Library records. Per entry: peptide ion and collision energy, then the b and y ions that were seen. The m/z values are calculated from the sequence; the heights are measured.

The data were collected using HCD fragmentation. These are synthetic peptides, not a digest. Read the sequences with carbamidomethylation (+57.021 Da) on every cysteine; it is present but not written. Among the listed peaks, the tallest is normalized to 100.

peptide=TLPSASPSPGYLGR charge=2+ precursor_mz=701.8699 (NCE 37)
<peaks>
175.119		5 [y1]
215.139		8 [b2]
232.140		3 [y2]
345.224		4 [y3]
375.201		1 [y7 2+]
423.727		4 [y8 2+]
467.243		1 [y9 2+]
470.261		1 [b5]
508.288		2 [y4]
565.309		3 [y5]
594.804		6 [y12 2+]
662.362		27 [y6]
749.394		11 [y7]
846.447		100 [y8]
933.479		38 [y9]
1004.516		28 [y10]
1091.548		36 [y11]
1171.599		1 [b12]
1188.601		29 [y12]
</peaks>

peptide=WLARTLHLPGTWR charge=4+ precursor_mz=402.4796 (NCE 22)
<peaks>
175.119		8 [y1]
308.664		100 [y5 2+]
361.198		5 [y2]
365.206		6 [y6 2+]
371.224		2 [b6 2+]
436.583		13 [y11 3+]
439.753		26 [b7 2+]
462.246		7 [y3]
474.277		30 [y12 3+]
496.295		8 [b8 2+]
519.267		19 [y4]
573.333		2 [b10 2+]
616.320		66 [y5]
741.441		5 [b6]
878.500		3 [b7]
</peaks>

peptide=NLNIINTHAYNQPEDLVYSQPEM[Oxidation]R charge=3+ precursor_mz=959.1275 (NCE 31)
<peaks>
175.119		8 [y1]
228.134		77 [b2]
274.628		1 [y4 2+]
322.154		10 [y2]
342.177		43 [b3]
451.197		2 [y3]
455.261		26 [b4]
463.705		2 [y7 2+]
548.250		69 [y4]
568.345		7 [b5]
577.801		1 [b10 2+]
634.823		3 [b11 2+]
676.308		19 [y5]
698.852		9 [b12 2+]
740.343		5 [y12 2+]
763.340		52 [y6]
783.436		2 [b7]
804.372		3 [y13 2+]
811.900		2 [b14 2+]
861.394		6 [y14 2+]
869.413		10 [b15 2+]
920.495		6 [b8]
925.955		6 [b16 2+]
926.404		100 [y7]
975.489		2 [b17 2+]
991.532		8 [b9]
1025.472		33 [y8]
1138.556		11 [y9]
1154.595		14 [b10]
1211.061		4 [y20 2+]
1253.583		10 [y10]
1268.638		14 [b11]
1324.624		4 [y22 2+]
1382.626		5 [y11]
1396.697		42 [b12]
1479.678		17 [y12]
1721.780		2 [y14]
1737.819		2 [b15]
</peaks>

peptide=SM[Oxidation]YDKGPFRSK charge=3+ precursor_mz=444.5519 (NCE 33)
<peaks>
147.113		34 [y1]
234.145		7 [y2]
235.075		15 [b2]
317.687		16 [y5 2+]
346.198		14 [y6 2+]
390.246		7 [y3]
410.245		30 [y7 2+]
467.759		23 [y8 2+]
537.314		22 [y4]
549.291		42 [y9 2+]
622.808		4 [y10 2+]
634.367		44 [y5]
691.389		100 [y6]
819.484		16 [y7]
934.510		8 [y8]
</peaks>

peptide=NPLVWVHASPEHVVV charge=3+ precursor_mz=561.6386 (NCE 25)
<peaks>
118.086		100 [y1]
212.103		5 [b2]
217.155		9 [y2]
325.187		6 [b3]
423.735		4 [b7 2+]
459.253		3 [b8 2+]
537.291		5 [y10 2+]
615.817		3 [b11 2+]
630.330		17 [y11 2+]
679.864		21 [y12 2+]
684.346		12 [b12 2+]
733.881		5 [b13 2+]
736.406		11 [y13 2+]
766.409		3 [y7]
974.505		3 [y9]
</peaks>

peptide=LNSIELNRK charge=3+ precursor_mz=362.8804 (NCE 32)
<peaks>
147.113		9 [y1]
209.132		1 [y3 2+]
228.134		10 [b2]
265.674		5 [y4 2+]
303.214		5 [y2]
315.166		9 [b3]
330.195		7 [y5 2+]
386.737		12 [y6 2+]
417.257		23 [y3]
430.253		19 [y7 2+]
487.275		11 [y8 2+]
530.341		47 [y4]
659.383		100 [y5]
670.377		2 [b6]
772.468		18 [y6]
859.500		4 [y7]
</peaks>

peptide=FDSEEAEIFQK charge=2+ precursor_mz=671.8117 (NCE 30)
<peaks>
147.113		38 [y1]
263.103		100 [b2]
275.171		25 [y2]
350.135		24 [b3]
422.240		68 [y3]
479.177		5 [b4]
535.324		30 [y4]
664.366		26 [y5]
735.404		49 [y6]
864.446		56 [y7]
921.384		6 [b8]
993.489		18 [y8]
1080.521		62 [y9]
1195.548		23 [y10]
</peaks>

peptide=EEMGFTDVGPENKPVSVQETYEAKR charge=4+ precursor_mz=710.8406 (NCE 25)
<peaks>
175.119		2 [y1]
259.092		35 [b2]
303.214		1 [y2]
374.251		3 [y3]
384.206		4 [y6 2+]
390.133		4 [b3]
447.154		2 [b4]
448.727		3 [y7 2+]
469.581		1 [y12 3+]
503.294		3 [y4]
512.757		5 [y8 2+]
550.293		2 [y14 3+]
562.291		3 [y9 2+]
594.223		1 [b5]
605.807		5 [y10 2+]
625.658		15 [y16 3+]
644.666		59 [y17 3+]
655.341		1 [y11 2+]
666.357		7 [y5]
677.688		28 [y18 3+]
703.867		14 [y12 2+]
716.031		37 [y19 3+]
749.713		100 [y20 3+]
767.405		8 [y6]
767.915		2 [y13 2+]
798.736		25 [y21 3+]
810.297		2 [b7]
817.743		58 [y22 3+]
824.936		3 [y14 2+]
861.423		30 [y23 3+]
889.458		1 [y15 2+]
896.447		9 [y7]
904.438		1 [y24 3+]
937.984		13 [y16 2+]
966.495		28 [y17 2+]
1016.029		5 [y18 2+]
1024.506		6 [y8]
1073.542		3 [y19 2+]
1124.066		2 [y20 2+]
1210.606		1 [y10]
1406.727		2 [y12]
</peaks>

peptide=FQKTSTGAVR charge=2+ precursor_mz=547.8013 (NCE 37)
<peaks>
175.119		32 [y1]
276.134		26 [b2]
402.246		7 [y4]
410.238		15 [y8 2+]
503.294		18 [y5]
590.326		58 [y6]
691.373		100 [y7]
819.468		97 [y8]
</peaks>

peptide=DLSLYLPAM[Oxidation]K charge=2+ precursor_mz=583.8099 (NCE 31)
<peaks>
147.113		3 [y1]
229.118		30 [b2]
294.148		9 [y2]
316.150		22 [b3]
365.185		4 [y3]
369.696		1 [y6 2+]
429.234		6 [b4]
462.238		100 [y4]
575.322		34 [y5]
592.298		5 [b5]
705.382		1 [b6]
738.385		45 [y6]
851.470		12 [y7]
938.502		24 [y8]
</peaks>

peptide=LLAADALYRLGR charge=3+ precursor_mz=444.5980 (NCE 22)
<peaks>
175.119		1 [y1]
227.175		9 [b2]
232.140		1 [y2]
298.213		1 [b3]
332.698		1 [y5 2+]
345.224		1 [y3]
369.250		1 [b4]
389.240		1 [y6 2+]
424.759		3 [y7 2+]
482.272		2 [y8 2+]
517.791		8 [y9 2+]
553.309		100 [y10 2+]
555.314		1 [b6]
609.851		16 [y11 2+]
664.389		1 [y5]
</peaks>

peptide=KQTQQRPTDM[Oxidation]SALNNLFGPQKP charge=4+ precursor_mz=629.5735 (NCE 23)
<peaks>
116.071		17 [y1]
235.142		4 [y4 2+]
244.166		12 [y2]
263.653		7 [y5 2+]
337.187		16 [y6 2+]
439.879		2 [b11 3+]
463.558		4 [b12 3+]
469.277		12 [y4]
501.252		5 [b13 3+]
507.772		2 [y9 2+]
526.298		44 [y5]
539.267		5 [b14 3+]
542.281		2 [b9 2+]
564.314		2 [y10 2+]
577.281		48 [b15 3+]
599.833		2 [y11 2+]
614.326		5 [b5]
614.976		33 [b16 3+]
615.798		5 [b10 2+]
659.314		8 [b11 2+]
673.367		91 [y6]
677.342		3 [y18 3+]
694.833		30 [b12 2+]
751.375		23 [b13 2+]
786.451		4 [y7]
808.396		31 [b14 2+]
865.418		100 [b15 2+]
900.494		4 [y8]
921.960		25 [b16 2+]
995.494		6 [b17 2+]
1015.510		3 [y18 2+]
1024.005		8 [b18 2+]
</peaks>

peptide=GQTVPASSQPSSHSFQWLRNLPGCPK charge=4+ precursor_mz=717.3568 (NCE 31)
<peaks>
147.113		3 [y1]
186.087		51 [b2]
244.166		27 [y2]
287.135		49 [b3]
386.203		9 [b4]
404.196		2 [y3]
461.218		2 [y4]
527.795		1 [y9 2+]
558.270		16 [y5]
620.835		1 [y10 2+]
671.004		9 [y17 3+]
684.864		1 [y11 2+]
742.701		3 [y19 3+]
758.398		2 [y12 2+]
771.711		14 [y20 3+]
785.397		2 [y7]
795.390		9 [y21 3+]
801.914		5 [y13 2+]
821.744		8 [b23 3+]
827.741		100 [y22 3+]
860.764		5 [y23 3+]
870.444		7 [y14 2+]
913.960		4 [y15 2+]
941.499		1 [y8]
957.476		4 [y16 2+]
1006.002		61 [y17 2+]
1070.031		4 [y18 2+]
1113.547		6 [y19 2+]
1157.063		10 [y20 2+]
1192.582		6 [y21 2+]
1241.108		4 [y22 2+]
</peaks>